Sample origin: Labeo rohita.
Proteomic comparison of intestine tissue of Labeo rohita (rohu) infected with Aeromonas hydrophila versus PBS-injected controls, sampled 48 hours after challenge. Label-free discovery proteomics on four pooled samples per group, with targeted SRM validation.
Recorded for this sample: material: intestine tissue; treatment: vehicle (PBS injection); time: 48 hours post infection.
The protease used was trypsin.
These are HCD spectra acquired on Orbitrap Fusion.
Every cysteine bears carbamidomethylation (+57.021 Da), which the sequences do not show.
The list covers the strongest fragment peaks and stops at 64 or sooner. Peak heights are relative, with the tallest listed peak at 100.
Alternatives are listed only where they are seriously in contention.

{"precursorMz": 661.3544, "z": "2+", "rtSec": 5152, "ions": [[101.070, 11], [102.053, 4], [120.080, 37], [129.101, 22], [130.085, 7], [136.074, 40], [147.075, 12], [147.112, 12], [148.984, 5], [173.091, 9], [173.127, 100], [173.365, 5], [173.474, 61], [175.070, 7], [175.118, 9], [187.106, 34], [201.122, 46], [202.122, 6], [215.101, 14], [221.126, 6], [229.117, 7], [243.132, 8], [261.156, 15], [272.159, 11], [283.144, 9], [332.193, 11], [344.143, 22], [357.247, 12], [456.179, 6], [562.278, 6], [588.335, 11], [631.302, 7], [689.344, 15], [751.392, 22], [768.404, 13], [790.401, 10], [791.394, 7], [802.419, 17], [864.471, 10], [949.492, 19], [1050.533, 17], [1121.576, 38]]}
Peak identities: 102.053 Imm-E; 120.080 Imm-F; 129.101 y1-H2O; 130.085 y1-NH3; 147.112 y1; 173.091 AT internal; 173.127 a2; 201.122 b2; 229.117 DL internal; 243.132 LE internal; 261.156 y2; 272.159 b3; 332.193 y3; 689.344 y6; 802.419 y7; 949.492 y8; 1050.533 y9; 1121.576 y10
Sequence: TVATFLEDLANK (0.99)
Chemical formula: C59H96N14O20
Share of listed intensity explained: 53%
Measured neutral mass: 1320.694 Da